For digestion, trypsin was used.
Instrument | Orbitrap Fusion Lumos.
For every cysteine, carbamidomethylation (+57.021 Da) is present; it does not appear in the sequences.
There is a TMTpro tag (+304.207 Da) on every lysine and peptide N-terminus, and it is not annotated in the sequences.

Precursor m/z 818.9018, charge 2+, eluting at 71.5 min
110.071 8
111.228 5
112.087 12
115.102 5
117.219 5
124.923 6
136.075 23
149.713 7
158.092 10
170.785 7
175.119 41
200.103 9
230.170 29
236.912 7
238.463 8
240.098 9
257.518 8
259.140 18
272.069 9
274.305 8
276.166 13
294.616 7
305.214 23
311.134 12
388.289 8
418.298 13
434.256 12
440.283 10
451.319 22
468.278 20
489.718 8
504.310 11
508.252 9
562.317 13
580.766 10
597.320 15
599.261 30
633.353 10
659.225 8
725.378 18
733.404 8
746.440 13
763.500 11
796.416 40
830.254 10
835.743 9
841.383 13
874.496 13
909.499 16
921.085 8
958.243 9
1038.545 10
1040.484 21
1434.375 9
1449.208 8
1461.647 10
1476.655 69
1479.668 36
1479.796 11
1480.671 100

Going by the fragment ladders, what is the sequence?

The precursor ion at m/z 818.9018 carries charge 2+, so its neutral mass is 1635.789 Da.

The y-ion series, read from the C-terminus, with a start of 19.018 (water plus a proton):
y1 175.119: +156.101 = R
y2 276.166: +101.047 = T
y4 599.261: +323.095 = tentatively C(+57.02) + Y, order unknown
y6 841.383: +242.122 = tentatively E + L/I, order unknown
y8 1040.484: +199.101 = tentatively A + Q, order unknown
Last y ion to whole peptide (MH+): 596.31 = tentatively E + Y, after taking off the terminal +304.21, order unknown

Stepping through the b ions from the N-terminus, beginning from a proton (1.007):
b1 468.278: +467.271 = Y with the terminal +304.21
b2 597.320: +129.042 = E
b3 725.378: +128.058 = Q
b4 796.416: +71.038 = A
b5 909.499: +113.083 = L/I
b6 1038.545: +129.046 = E

Result: YEQALE[323.095 Da]TR, incomplete where a mass is shown. Mass does not tell L from I, so L stands for either.

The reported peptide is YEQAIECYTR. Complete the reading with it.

323.095: C[Carbamidomethyl]Y, 323.094 by calculation
Its calculated mass is 1635.789 Da, and the precursor gives 1635.789.

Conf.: firm, 99%
Matched peaks:
112.087 → imm(R-NH3)
136.075 → imm(Y)
158.092 → y1-NH3
175.119 → y1
259.140 → y2-NH3
276.166 → y2
305.214 → cleaved tag
440.283 → a1
468.278 → b1
597.320 → b2
599.261 → y4
725.378 → b3
796.416 → b4
841.383 → y6
909.499 → b5
1038.545 → b6
1040.484 → y8